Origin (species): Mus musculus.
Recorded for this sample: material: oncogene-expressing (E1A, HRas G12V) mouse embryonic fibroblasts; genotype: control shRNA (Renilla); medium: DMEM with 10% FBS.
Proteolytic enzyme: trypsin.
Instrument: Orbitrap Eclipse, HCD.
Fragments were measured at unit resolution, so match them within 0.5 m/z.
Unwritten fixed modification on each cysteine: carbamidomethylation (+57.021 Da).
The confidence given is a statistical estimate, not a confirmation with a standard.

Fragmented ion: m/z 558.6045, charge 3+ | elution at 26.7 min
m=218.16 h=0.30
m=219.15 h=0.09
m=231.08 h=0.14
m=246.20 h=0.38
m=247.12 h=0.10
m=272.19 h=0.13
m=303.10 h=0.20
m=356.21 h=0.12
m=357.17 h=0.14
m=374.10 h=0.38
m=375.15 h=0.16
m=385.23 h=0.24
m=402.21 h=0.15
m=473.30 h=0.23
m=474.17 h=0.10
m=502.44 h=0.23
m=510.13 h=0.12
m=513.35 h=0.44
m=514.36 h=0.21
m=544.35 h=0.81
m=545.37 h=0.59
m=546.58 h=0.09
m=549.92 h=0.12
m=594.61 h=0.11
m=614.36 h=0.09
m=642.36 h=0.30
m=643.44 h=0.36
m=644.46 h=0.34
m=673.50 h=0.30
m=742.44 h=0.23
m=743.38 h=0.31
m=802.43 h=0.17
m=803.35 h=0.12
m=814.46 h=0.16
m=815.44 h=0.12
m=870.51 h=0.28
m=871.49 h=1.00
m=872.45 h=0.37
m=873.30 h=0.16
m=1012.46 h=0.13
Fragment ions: 246.20 -> y2, 374.10 -> y3, 473.30 -> y4, 544.35 -> y5, 673.50 -> y6, 802.43 -> y7, 402.21 -> y7(2+), 272.19 -> b2, 385.23 -> b3, 513.35 -> b4, 642.36 -> b5, 356.21 -> y3-18, 614.36 -> a5, 357.17 -> a3 or y3-17
First choice: RDIQEN[+0.9840]DEEAVQVK
Assignment confidence: leaning, 80%
Lower-ranked matches: RDIQ[+0.9840]ENDEEAVQVK - doubtful, 10%
The peaks do not settle the modification site.
From protein: 26S proteasome non-ATPase regulatory subunit 11 (Psmd11, Q8BG32)
Protein positions: 33-46
Measured neutral mass: 1672.792 Da